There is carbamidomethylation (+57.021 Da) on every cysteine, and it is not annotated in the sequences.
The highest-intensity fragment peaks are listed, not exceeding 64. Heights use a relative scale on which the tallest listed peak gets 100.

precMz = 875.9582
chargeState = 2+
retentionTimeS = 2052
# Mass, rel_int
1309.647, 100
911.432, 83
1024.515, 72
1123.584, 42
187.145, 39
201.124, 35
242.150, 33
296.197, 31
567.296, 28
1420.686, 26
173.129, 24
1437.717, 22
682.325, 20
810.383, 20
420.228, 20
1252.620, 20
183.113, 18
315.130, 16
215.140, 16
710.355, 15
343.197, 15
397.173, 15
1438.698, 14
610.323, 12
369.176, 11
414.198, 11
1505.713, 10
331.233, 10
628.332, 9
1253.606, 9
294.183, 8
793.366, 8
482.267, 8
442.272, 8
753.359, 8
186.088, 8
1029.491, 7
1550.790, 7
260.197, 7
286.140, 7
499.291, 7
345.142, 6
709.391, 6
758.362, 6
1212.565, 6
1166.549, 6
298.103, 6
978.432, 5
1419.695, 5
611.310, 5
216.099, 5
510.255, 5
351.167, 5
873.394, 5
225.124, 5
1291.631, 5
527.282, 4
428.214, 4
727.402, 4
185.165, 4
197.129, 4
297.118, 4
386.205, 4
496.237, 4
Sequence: VTIQGEVITQDFCLK [firm]
PTMs: only the fixed ones
Formula: C77H127N19O25S
Error: +2.7 ppm
Intensity explained: 83%
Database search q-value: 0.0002
Measured neutral mass: 1749.902 Da
Order not shown by the fragments: V1-T2, L14-K15
Assignments: {"173.129": "a2", "183.113": "b2-H2O", "186.088": "internal-QG", "187.145": "internal-TI-CO", "197.129": "internal-TI-H2O", "201.124": "b2", "215.140": "internal-TI", "242.150": "internal-IQ", "260.197": "y2", "286.140": "internal-GEV", "296.197": "b3-H2O", "297.118": "internal-QGE-H2O", "315.130": "internal-QGE", "343.197": "internal-TIQ", "345.142": "internal-TQD", "414.198": "internal-QGEV", "420.228": "y3", "428.214": "internal-IQGE", "442.272": "b4", "482.267": "b5-NH3", "499.291": "b5", "567.296": "y4", "610.323": "b6-H2O", "611.310": "b6-NH3", "628.332": "b6", "682.325": "y5", "709.391": "b7-H2O", "710.355": "y12-H2O++", "727.402": "b7", "810.383": "y6", "911.432": "y7", "1024.515": "y8", "1123.584": "y9", "1252.620": "y10", "1291.631": "y11-H2O", "1309.647": "y11", "1419.695": "y12-H2O", "1420.686": "y12-NH3", "1437.717": "y12", "1550.790": "y13"}

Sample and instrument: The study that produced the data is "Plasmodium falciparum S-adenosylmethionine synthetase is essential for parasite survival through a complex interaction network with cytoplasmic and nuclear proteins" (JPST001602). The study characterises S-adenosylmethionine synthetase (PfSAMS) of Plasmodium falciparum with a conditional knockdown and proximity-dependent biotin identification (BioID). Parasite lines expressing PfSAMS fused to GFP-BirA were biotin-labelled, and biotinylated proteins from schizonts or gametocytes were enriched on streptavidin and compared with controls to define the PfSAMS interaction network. Sample conditions: organism: Plasmodium falciparum; strain: NF54; extract: streptavidin pull-down of biotinylated proteins; method: nanoLC-MS/MS Orbitrap Exploris 480 DDA positive mode. Digestion: trypsin. Fragmentation mode: HCD.